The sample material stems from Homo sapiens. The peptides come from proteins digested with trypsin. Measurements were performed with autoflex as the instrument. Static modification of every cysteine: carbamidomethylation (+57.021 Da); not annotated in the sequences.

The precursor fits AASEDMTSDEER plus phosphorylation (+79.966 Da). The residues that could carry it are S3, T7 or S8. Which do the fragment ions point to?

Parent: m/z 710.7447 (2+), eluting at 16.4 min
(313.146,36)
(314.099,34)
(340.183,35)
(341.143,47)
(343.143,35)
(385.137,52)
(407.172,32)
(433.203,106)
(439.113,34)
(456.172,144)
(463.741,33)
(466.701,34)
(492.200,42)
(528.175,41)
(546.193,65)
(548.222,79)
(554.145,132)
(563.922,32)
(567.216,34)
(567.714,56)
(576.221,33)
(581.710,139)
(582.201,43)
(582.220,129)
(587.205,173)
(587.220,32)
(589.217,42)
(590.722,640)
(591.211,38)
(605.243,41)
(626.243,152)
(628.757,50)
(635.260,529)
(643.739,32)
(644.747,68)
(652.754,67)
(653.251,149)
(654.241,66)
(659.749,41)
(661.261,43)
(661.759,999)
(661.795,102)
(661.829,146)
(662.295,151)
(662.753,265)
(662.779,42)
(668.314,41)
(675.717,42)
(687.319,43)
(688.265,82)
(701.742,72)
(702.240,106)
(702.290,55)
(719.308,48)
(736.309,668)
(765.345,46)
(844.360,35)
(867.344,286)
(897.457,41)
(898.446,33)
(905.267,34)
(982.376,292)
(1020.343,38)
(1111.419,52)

Localization to S3 is in line with y6+ at 736.309, y7+ at 867.344 and y8+ at 982.376; localization to T7 is not. Modification at S3 explains y5+ at 635.260, y6+ at 736.309 and y8+ at 982.376; modification at S8 does not. The site turns out to be S3: AAS[Phospho]EDMTSDEER.

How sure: 99%
Ion assignments:
  433.203 y3+
  548.222 y4+
  635.260 y5+
  736.309 y6+
  867.344 y7+
  982.376 y8+
  1111.419 y9+
  554.145 b5+
  590.722 y10-H3PO4++
  626.243 y11-H3PO4++
  341.143 b4-H3PO4+
  456.172 b5-H3PO4+
  688.265 b7-H3PO4+
  661.759 parent-H3PO4++
  701.742 parent-H2O++
  702.240 parent-NH3++